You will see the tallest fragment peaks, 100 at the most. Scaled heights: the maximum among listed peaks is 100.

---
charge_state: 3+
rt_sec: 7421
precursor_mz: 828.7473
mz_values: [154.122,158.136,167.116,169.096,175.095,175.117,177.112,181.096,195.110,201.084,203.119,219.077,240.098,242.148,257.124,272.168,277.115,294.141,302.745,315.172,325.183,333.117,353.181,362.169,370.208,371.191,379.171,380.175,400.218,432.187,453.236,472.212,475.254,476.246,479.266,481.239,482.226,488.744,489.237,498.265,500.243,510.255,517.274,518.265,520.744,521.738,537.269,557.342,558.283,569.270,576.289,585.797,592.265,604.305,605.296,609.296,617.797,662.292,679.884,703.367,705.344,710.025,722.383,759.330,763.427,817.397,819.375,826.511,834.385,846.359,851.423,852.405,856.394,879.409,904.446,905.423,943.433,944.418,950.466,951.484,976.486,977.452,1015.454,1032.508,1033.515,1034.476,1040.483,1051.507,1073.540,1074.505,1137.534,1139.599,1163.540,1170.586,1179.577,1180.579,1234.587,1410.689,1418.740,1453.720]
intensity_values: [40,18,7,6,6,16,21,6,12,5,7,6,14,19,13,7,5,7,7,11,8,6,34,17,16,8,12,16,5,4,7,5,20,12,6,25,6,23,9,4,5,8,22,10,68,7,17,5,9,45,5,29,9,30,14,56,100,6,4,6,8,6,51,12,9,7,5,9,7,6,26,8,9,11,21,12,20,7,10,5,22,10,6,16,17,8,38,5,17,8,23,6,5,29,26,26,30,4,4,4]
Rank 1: (pyro)-QQLQQLEVSAAAPPPPSPPADGM(ox)R [very high]
Modified residues: cyclisation to pyroglutamate on the N-terminus and oxidation on M23 | Chemical formula: C107H170N30O36S | Mass error: +3.5 ppm | Matched intensity: 56% | Backbone bonds with an ion: 14 of 23 | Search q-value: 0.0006 | Order not fixed by the main ion series: Q1-Q2, V8-A12, P16-S17, P19-D21, G22-M23
Peak assignments: internal-PP-CO = 167.116, internal-AP = 169.096, y1 = 175.117, internal-PP = 195.110, b2 = 240.098, internal-QL = 242.148, internal-QQ = 257.124, a3 = 325.183, b3 = 353.181, internal-QLQ = 370.208, internal-QLE = 371.191, y3 = 379.171, y7++ = 380.175, internal-PPPPS = 476.246, b4 = 481.239, y10-CH4SO++ = 488.744, internal-QLQQ = 498.265, y10++ = 520.744, y11-CH4SO++ = 537.269, y11++ = 569.270, y12-CH4SO++ = 585.797, b5-NH3 = 592.265, b5 = 609.296, y12++ = 617.797, y6 = 662.292, b6 = 722.383, y17++ = 817.397, b7 = 851.423, y9 = 943.433, y10-CH4SO = 976.486, y10 = 1040.483, y11-CH4SO = 1073.540, y11 = 1137.534, y12-CH4SO = 1170.586, y12 = 1234.587

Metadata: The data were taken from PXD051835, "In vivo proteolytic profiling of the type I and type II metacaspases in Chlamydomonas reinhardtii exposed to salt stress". Sampled organism(s): Chlamydomonas reinhardtii. Digested with trypsin. Precursors were fragmented using HCD; instrument: Q Exactive HF.